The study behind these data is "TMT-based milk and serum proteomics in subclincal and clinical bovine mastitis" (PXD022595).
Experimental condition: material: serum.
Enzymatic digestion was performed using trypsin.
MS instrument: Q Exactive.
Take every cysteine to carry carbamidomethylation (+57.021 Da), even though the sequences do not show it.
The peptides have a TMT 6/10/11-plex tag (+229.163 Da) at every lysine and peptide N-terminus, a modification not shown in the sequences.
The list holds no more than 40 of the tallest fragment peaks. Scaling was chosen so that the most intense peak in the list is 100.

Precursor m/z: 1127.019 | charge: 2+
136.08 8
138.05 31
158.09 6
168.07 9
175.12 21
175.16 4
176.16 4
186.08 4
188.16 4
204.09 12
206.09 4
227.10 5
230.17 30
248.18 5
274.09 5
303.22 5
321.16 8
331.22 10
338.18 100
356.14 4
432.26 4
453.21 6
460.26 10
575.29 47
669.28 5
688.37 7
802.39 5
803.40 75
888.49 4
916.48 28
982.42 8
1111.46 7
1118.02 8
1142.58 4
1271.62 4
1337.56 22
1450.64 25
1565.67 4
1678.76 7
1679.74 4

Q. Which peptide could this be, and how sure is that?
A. {"TEDLDLPEENQASEDYR": 0.99}

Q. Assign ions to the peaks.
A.
136.08	imm(Y)
158.09	y1-NH3
175.12	y1
227.10	PE internal
230.17	intact tag
303.22	a1
321.16	y2-NH3
331.22	b1
338.18	y2
356.14	PEE internal
432.26	a2
453.21	y3
460.26	b2
575.29	b3
669.28	y5
688.37	b4
803.40	b5
888.49	a6
916.48	b6
982.42	y8
1111.46	y9
1118.02	prec-H2O 2+
1142.58	b8
1271.62	b9
1337.56	y11
1450.64	y12
1565.67	y13
1678.76	y14

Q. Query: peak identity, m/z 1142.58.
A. The signal at m/z 1142.58 corresponds to b8, namely the first 8 residues (TEDLDLPE), charge 1+.

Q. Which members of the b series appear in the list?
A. b1, b2, b3, b4, b5, b6, b8 and b9.